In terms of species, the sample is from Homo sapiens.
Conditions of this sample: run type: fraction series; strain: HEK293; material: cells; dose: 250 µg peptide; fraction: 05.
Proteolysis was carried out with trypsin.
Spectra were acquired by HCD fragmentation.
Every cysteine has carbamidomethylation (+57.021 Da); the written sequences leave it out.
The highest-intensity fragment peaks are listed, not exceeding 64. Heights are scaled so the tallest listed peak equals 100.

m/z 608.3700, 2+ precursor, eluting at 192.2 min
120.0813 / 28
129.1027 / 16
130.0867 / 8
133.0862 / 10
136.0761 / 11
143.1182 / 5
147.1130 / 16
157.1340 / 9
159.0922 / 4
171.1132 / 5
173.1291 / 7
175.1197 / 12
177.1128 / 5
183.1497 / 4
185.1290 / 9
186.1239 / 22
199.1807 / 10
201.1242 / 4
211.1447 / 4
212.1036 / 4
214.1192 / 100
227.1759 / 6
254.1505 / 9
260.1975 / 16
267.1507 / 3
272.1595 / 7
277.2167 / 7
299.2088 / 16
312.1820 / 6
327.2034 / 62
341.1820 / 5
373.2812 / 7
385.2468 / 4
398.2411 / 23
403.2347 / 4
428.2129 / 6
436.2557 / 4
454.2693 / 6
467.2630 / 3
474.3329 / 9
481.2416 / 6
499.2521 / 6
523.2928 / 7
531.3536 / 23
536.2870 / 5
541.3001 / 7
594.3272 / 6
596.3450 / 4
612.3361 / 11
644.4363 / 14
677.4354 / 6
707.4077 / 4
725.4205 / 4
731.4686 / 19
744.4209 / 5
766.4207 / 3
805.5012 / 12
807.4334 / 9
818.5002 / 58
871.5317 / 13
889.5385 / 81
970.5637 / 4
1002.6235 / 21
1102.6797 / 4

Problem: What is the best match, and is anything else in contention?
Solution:
  [Carbamyl]-GIIASSIGTILK [firm]

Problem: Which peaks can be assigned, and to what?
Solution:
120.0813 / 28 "?"
129.1027 / 16 "y1-H2O"
130.0867 / 8 "y1-NH3"
133.0862 / 10 "?"
136.0761 / 11 "?"
143.1182 / 5 "int IG-CO"
147.1130 / 16 "y1"
157.1340 / 9 "int IA-CO"
159.0922 / 4 "?"
171.1132 / 5 "int IG"
173.1291 / 7 "int SI-CO"
175.1197 / 12 "?"
177.1128 / 5 "?"
183.1497 / 4 "?"
185.1290 / 9 "int IA"
186.1239 / 22 "a2"
199.1807 / 10 "int II-CO"
201.1242 / 4 "int SI"
211.1447 / 4 "?"
212.1036 / 4 "?"
214.1192 / 100 "b2"
227.1759 / 6 "int II"
254.1505 / 9 "int IAS-H2O"
260.1975 / 16 "y2"
267.1507 / 3 "?"
272.1595 / 7 "int IAS"
277.2167 / 7 "?"
299.2088 / 16 "a3"
312.1820 / 6 "?"
327.2034 / 62 "b3"
341.1820 / 5 "?"
373.2812 / 7 "y3"
385.2468 / 4 "int IIAS"
398.2411 / 23 "b4"
403.2347 / 4 "?"
428.2129 / 6 "?"
436.2557 / 4 "?"
454.2693 / 6 "?"
467.2630 / 3 "b5-H2O"
474.3329 / 9 "y4"
481.2416 / 6 "?"
499.2521 / 6 "?"
523.2928 / 7 "?"
531.3536 / 23 "y5"
536.2870 / 5 "?"
541.3001 / 7 "?"
594.3272 / 6 "?"
596.3450 / 4 "?"
612.3361 / 11 "?"
644.4363 / 14 "y6"
677.4354 / 6 "?"
707.4077 / 4 "?"
725.4205 / 4 "?"
731.4686 / 19 "y7"
744.4209 / 5 "?"
766.4207 / 3 "?"
805.5012 / 12 "?"
807.4334 / 9 "?"
818.5002 / 58 "y8"
871.5317 / 13 "y9-H2O"
889.5385 / 81 "y9"
970.5637 / 4 "?"
1002.6235 / 21 "y10"
1102.6797 / 4 "?"